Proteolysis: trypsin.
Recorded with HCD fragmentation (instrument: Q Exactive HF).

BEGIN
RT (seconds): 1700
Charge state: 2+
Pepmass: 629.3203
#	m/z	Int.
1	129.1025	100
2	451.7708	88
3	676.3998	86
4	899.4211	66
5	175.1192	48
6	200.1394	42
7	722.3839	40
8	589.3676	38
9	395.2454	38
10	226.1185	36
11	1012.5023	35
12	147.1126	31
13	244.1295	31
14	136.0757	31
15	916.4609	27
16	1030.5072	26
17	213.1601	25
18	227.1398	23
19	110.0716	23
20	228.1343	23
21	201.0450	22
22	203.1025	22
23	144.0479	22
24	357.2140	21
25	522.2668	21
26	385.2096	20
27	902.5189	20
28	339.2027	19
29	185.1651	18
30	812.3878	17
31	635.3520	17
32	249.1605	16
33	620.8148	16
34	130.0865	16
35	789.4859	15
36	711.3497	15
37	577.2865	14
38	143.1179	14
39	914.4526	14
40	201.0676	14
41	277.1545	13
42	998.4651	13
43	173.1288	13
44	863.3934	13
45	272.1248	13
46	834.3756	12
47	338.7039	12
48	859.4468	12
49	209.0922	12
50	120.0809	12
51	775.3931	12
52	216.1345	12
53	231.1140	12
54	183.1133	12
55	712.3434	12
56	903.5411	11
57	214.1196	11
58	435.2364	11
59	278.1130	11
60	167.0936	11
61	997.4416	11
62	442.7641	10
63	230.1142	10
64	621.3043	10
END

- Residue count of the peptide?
  A total of 11 residues.

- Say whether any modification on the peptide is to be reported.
  No, there is none to report.

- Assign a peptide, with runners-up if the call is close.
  {"NLNGHSISPYR": "near certain"}

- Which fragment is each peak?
  175.12: y1, 435.24: y3, 522.27: y4, 635.35: y5, 722.38: y6, 859.45: y7, 916.46: y8, 1030.51: y9, 228.13: b2, 1012.50: y9-H2O, 200.14: a2, 385.21: internal SISP, 110.07: Imm-H, 136.08: Imm-Y